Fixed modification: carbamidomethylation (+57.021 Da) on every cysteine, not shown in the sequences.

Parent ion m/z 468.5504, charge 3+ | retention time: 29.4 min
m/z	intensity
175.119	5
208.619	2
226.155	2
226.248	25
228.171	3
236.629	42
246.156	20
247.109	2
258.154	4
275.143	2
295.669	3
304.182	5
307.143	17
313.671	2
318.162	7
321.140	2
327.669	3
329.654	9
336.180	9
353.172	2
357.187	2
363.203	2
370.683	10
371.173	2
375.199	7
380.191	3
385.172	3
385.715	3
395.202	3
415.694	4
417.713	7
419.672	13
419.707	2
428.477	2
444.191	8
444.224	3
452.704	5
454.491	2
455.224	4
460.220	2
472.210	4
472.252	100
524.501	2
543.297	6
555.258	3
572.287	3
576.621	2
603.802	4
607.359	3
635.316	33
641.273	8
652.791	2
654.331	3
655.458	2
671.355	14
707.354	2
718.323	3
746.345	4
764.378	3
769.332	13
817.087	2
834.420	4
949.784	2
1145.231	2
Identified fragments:
175.119	y1
228.171	b2
236.629	y4²⁺
246.156	y2
318.162	y5²⁺
321.140	b5²⁺
336.180	b6-H3PO4²⁺
357.187	y3-H2O
375.199	y3
385.172	b6²⁺
417.713	b7-H3PO4²⁺
444.224	b4-H3PO4
455.224	y4-NH3
472.252	y4
543.297	b5-H3PO4
603.802	y10-H3PO4²⁺
635.316	y5
641.273	b5
652.791	y10²⁺
671.355	b6-H3PO4
746.345	y6-NH3
769.332	b6
834.420	b7-H3PO4
Top hit: VKS[+79.9663]M[+15.9949]VQYPEAR [0.99]
Mods: phosphorylation on S3 and oxidation on M4; Elemental formula: C57H95N16O21PS; Calculated mass: 1402.6316 Da; Matched intensity: 63%; Bonds covered: 8 of 10; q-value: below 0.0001; Measured neutral mass: 1402.629 Da; Stretches of unproven order: S3-V5

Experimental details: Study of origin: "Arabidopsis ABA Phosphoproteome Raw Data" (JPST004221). Sample organism: Arabidopsis thaliana. Sample details: strain: Col-0; genotype: wild type; material: root; treatment: abscisic acid (ABA); dose: 50 µM; time: 0 min; extract: phosphopeptide enrichment (HAMMOC). Protease used: trypsin. The instrument was Q Exactive, and the fragmentation method was HCD.